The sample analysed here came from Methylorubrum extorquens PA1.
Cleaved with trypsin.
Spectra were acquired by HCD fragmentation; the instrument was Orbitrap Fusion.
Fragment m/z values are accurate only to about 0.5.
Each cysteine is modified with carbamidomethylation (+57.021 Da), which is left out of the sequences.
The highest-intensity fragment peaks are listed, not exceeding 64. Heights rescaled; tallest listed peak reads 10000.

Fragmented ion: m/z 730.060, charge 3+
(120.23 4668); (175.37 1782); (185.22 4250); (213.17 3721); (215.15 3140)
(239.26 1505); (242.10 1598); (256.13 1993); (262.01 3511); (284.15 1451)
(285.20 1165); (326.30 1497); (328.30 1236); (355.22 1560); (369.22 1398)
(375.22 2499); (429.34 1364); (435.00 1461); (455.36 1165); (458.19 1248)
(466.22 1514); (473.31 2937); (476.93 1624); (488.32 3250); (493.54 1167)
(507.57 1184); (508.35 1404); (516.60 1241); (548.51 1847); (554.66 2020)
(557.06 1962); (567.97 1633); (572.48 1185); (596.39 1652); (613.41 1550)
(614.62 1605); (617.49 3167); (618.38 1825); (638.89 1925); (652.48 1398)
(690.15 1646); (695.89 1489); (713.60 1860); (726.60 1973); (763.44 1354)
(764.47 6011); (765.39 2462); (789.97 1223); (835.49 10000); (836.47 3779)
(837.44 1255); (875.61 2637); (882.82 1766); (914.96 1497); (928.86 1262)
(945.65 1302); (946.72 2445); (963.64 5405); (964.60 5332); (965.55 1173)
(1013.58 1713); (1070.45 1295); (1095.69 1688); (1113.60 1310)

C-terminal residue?
Residue: arginine (R).

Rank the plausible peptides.
VLAAAQDGLGDTIQAFELISR
Probability: 99%

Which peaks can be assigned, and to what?
- y2, 262.01
- y3, 375.22
- y4, 488.32
- y5, 617.49
- y6, 764.47
- y7, 835.49
- y8, 963.64
- b2, 213.17
- b3, 284.15
- b4, 355.22
- b8, 726.60
- b12++, 557.06
- b13++, 613.41
- a2, 185.22
- Imm-F, 120.23
- y6 isotope, 765.39
- y7 isotope, 836.47

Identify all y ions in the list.
y2, y3, y4, y5, y6, y7 and y8.